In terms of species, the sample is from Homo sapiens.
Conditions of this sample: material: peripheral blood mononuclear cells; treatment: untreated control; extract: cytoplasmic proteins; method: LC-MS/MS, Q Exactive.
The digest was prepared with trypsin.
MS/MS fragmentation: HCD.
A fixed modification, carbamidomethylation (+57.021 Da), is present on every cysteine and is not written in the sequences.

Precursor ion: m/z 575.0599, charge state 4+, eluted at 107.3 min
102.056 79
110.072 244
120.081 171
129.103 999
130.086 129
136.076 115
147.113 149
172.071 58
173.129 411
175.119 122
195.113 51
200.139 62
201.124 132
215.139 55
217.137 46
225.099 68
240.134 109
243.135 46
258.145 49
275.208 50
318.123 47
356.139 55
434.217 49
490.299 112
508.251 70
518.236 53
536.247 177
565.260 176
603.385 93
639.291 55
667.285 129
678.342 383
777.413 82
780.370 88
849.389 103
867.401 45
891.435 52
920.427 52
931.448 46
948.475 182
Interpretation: [-17.0265]-QSLSHMLSAKLEEEKLSQKK (0.90)
Modifications: cyclisation to pyroglutamate on the N-terminus
Calculated monoisotopic mass: 2296.2097 Da
From protein: Coatomer subunit beta (COPB1, P53618)
Position in protein: 637-656
Organism: Homo sapiens
Observed mass: 2296.210 Da
Order not shown by the fragments: Q1-H5, A9-K15, S17-Q18
Peak identities:
* 147.113 = y1 +K
* 275.208 = y2 +K
* 490.299 = y4 +SQ
* 603.385 = y5 +L
* 536.247 = b5
* 667.285 = b6 +M
* 780.370 = b7 +L
* 867.401 = b8 +S
* 129.103 = y1-H2O
* 130.086 = y1-NH3
* 518.236 = b5-H2O
* 849.389 = b8-H2O
* 920.427 = b9-H2O
* 508.251 = a5
* 639.291 = a6
* 356.139 = internal SHM
* 102.056 = imm. E
* 110.072 = imm. H